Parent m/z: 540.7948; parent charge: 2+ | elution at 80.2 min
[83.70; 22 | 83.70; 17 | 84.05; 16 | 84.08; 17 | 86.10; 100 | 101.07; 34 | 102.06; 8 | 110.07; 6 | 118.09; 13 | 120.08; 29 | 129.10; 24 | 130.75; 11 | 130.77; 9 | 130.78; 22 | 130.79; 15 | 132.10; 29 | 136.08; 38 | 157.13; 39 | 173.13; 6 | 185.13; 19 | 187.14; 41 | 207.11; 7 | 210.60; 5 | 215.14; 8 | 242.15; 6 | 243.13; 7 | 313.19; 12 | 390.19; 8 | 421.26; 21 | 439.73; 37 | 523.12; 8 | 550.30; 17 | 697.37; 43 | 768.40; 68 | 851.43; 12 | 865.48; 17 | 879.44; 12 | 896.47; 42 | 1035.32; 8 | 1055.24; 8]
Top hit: ALQAFEFRV
ID confidence: 99%
Lower-ranked matches: none close
Modified residues: none
Chemical formula: C51H77N13O13
Precursor error: -1.2 ppm
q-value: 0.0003
Residues whose order the peaks leave open: A1-L2, F7-R8
Peak assignments: 118.09 (y1 +V), 421.26 (y3 +FR), 550.30 (y4 +E), 697.37 (y5 +F), 768.40 (y6 +A), 896.47 (y7 +Q), 185.13 (b2 +AL), 313.19 (b3 +Q), 879.44 (y7-NH3), 439.73 (y7-H2O²⁺), 157.13 (a2), 242.15 (internal-LQ), 84.05 (imm E-H2O), 86.10 (imm L/I), 101.07 (imm Q), 102.06 (imm E), 120.08 (imm F)

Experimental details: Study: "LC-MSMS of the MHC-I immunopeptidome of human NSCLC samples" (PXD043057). The origin of the sample is Homo sapiens. Conditions of this sample: material: lung tumor tissue; clinical group: non-small cell lung carcinoma; extract: MHC class I immunoprecipitation (W6/32), eluted peptides. No enzymatic digestion preceded the measurement of these peptides. The mass spectrometer was orbitrap.